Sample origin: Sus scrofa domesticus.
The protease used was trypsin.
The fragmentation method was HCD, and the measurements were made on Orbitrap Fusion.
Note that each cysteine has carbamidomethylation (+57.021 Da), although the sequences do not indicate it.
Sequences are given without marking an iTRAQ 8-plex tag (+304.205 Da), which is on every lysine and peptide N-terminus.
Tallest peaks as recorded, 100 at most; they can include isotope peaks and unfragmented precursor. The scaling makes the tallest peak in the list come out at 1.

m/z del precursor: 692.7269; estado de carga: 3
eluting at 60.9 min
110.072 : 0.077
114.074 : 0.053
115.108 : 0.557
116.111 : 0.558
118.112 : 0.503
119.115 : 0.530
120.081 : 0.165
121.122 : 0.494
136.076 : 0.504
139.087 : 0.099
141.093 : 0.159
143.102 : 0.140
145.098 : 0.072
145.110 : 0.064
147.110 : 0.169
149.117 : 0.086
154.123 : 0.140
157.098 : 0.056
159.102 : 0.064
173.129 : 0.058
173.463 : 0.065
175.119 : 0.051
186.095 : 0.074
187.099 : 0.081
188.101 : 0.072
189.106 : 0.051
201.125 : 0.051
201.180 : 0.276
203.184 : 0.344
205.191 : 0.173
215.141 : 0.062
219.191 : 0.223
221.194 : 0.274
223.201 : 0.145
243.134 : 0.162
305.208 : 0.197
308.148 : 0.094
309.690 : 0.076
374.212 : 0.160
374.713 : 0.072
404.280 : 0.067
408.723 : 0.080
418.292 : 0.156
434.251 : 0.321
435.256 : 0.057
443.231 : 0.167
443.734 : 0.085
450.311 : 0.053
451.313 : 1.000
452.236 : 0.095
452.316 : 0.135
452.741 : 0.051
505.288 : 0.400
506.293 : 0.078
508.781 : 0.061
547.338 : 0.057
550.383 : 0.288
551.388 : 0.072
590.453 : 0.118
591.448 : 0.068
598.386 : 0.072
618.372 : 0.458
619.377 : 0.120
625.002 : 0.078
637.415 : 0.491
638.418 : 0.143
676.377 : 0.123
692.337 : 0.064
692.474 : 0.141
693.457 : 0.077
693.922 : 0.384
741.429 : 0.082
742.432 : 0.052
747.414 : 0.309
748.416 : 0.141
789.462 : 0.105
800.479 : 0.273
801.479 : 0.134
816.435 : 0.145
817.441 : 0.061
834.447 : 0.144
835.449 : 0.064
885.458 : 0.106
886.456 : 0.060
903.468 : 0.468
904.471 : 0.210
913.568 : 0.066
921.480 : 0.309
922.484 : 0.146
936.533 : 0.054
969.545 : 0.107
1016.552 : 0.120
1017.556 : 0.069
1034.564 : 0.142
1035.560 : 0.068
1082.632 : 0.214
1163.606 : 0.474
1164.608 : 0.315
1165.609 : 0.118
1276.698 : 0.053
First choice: EALESSLELYSVK
Reliability: 0.99
Modifications: only the fixed ones
Chemical formula: C79[13C]14H154N20[15N]2O30
Calculated mass: 2075.1612 Da
Bond coverage: 12 of 12
Ion assignments:
* 451.313 = y1
* 550.383 = y2
* 637.415 = y3
* 800.479 = y4
* 913.568 = y5
* 434.251 = b1
* 505.288 = b2
* 618.372 = b3
* 747.414 = b4
* 834.447 = b5
* 921.480 = b6
* 1034.564 = b7
* 1163.606 = b8
* 1276.698 = b9
* 816.435 = b5-18
* 903.468 = b6-18
* 1016.552 = b7-18
* 243.134 = internal LE
* 136.076 = Imm-Y
* 115.108 = reporter ion
* 116.111 = reporter ion
* 118.112 = reporter ion
* 119.115 = reporter ion
* 121.122 = reporter ion
* 435.256 = b1 M+1
* 452.316 = y1 M+1
* 506.293 = b2 M+1
* 551.388 = y2 M+1
* 619.377 = b3 M+1
* 638.418 = y3 M+1
* 748.416 = b4 M+1
* 801.479 = y4 M+1
* 817.441 = b5-18 M+1
* 835.449 = b5 M+1
* 904.471 = b6-18 M+1
* 922.484 = b6 M+1
* 1017.556 = b7-18 M+1
* 1035.560 = b7 M+1
* 1164.608 = b8 M+1
* 1165.609 = b8 M+2